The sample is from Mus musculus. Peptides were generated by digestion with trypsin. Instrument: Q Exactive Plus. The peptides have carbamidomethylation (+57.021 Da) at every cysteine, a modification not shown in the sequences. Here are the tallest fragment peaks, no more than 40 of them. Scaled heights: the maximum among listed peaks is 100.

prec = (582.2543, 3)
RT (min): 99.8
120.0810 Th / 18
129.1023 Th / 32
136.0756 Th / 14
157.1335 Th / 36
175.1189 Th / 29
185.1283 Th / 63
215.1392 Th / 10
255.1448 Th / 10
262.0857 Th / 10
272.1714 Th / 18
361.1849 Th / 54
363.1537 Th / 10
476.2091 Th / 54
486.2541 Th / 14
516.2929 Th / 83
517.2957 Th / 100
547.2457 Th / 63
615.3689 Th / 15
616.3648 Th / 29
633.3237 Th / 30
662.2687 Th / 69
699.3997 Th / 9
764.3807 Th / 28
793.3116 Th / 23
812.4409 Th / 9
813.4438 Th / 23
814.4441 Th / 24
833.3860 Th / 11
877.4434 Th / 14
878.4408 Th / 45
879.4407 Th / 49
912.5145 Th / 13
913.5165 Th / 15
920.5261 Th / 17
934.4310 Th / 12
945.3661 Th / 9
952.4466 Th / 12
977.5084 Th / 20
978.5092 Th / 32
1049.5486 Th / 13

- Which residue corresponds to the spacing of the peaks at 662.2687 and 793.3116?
  The residue matching the gap of 131.0429 is methionine (M), residue mass 131.0405.

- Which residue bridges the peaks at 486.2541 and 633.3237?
  The match is phenylalanine (F): gap 147.0696, residue mass 147.0684.

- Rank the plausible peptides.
  1. KLEDFMSTMDAN[Deamidated]GER (high)

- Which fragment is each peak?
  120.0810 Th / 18 F immonium
129.1023 Th / 32 ?
136.0756 Th / 14 ?
157.1335 Th / 36 ?
175.1189 Th / 29 y1
185.1283 Th / 63 ?
215.1392 Th / 10 ?
255.1448 Th / 10 ?
262.0857 Th / 10 ?
272.1714 Th / 18 ?
361.1849 Th / 54 y3
363.1537 Th / 10 ?
476.2091 Th / 54 y4
486.2541 Th / 14 b4
516.2929 Th / 83 ?
517.2957 Th / 100 ?
547.2457 Th / 63 y5
615.3689 Th / 15 ?
616.3648 Th / 29 ?
633.3237 Th / 30 b5
662.2687 Th / 69 y6
699.3997 Th / 9 ?
764.3807 Th / 28 ?
793.3116 Th / 23 y7
812.4409 Th / 9 ?
813.4438 Th / 23 ?
814.4441 Th / 24 ?
833.3860 Th / 11 b7-H2O
877.4434 Th / 14 ?
878.4408 Th / 45 ?
879.4407 Th / 49 ?
912.5145 Th / 13 ?
913.5165 Th / 15 ?
920.5261 Th / 17 ?
934.4310 Th / 12 b8-H2O
945.3661 Th / 9 ?
952.4466 Th / 12 b8
977.5084 Th / 20 ?
978.5092 Th / 32 ?
1049.5486 Th / 13 ?

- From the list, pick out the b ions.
  b4, b5 and b8.

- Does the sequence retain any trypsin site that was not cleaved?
  After K1; 1 in total.

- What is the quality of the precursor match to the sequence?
  The computed m/z is 582.2554; the error is therefore -1.9 ppm.

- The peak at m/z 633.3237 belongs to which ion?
  The ion observed at m/z 633.3237 is b5. It represents the first 5 residues (KLEDF), charge 1+.